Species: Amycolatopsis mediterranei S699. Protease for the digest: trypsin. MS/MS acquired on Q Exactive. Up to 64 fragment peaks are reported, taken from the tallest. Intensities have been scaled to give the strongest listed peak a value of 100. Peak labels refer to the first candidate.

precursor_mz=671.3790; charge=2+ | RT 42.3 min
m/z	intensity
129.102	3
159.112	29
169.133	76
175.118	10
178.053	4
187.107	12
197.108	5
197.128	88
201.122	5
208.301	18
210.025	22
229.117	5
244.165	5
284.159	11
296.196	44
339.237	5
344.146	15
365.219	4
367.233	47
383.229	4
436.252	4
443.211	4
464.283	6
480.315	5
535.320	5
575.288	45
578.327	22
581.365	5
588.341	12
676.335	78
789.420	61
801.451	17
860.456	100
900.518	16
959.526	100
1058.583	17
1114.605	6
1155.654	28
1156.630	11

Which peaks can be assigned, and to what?
159.112 = a2, 169.133 = VP-28 internal, 175.118 = y1, 187.107 = b2, 197.128 = VP internal, 284.159 = b3, 296.196 = VPV internal, 365.219 = b4-18, 367.233 = PVVA internal, 383.229 = b4, 464.283 = b5-18, 480.315 = PVVAI internal, 535.320 = b6-18, 575.288 = y5, 578.327 = y11^2+, 581.365 = PVVAIT internal, 676.335 = y6, 789.420 = y7, 860.456 = y8, 959.526 = y9, 1058.583 = y10, 1155.654 = y11

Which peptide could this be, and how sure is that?
SVPVVAITGQQSR
Certainty: 0.99

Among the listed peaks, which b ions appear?
b2, b3 and b4.

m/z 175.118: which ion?
m/z 175.118 corresponds to y1, i.e. the last residue (R), charge 1+.

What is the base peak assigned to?
The peak at m/z 860.456 belongs to y8, i.e. the last 8 residues (AITGQQSR), charge 1+.